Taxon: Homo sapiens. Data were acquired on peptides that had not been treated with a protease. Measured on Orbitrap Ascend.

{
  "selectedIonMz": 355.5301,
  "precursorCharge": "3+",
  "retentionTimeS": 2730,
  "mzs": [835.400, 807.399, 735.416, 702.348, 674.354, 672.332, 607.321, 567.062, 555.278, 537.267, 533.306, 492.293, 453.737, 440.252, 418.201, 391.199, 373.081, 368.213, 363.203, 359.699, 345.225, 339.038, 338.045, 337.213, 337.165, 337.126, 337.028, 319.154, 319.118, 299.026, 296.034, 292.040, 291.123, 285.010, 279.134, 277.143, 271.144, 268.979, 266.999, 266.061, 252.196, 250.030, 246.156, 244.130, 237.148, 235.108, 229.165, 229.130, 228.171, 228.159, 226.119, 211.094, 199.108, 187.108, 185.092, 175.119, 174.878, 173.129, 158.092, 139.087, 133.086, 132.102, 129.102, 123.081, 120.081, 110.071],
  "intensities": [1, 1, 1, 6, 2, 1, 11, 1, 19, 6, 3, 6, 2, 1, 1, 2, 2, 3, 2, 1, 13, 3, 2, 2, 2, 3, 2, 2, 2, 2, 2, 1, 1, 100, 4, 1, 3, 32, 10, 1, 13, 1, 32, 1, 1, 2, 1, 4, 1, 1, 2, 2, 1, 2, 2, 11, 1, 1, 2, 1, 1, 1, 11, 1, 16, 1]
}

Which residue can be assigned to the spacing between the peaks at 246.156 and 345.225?
They sit 99.069 apart, and that matches valine (V) (residue mass 99.068).

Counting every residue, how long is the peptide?
Its length is 9 residues.

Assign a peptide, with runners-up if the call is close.
1. ETVKDFVAR [0.99]

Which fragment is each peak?
120.081 (imm F), 158.092 (y1-NH3), 175.119 (y1), 229.130 (y2-NH3), 246.156 (y2), 345.225 (y3), 359.699 (y6-NH3++), 368.213 (y6++), 391.199 (internal KDF), 440.252 (b4-H2O), 492.293 (y4), 555.278 (b5-H2O), 607.321 (y5), 702.348 (b6-H2O), 735.416 (y6)

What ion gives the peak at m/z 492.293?
m/z 492.293 is due to y4, that is, the last 4 residues (FVAR), charge 1+.

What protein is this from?
Diacylglycerol kinase delta (DGKD, Q16760), residues 509 to 517.

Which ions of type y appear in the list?
y1, y2, y3, y4, y5 and y6.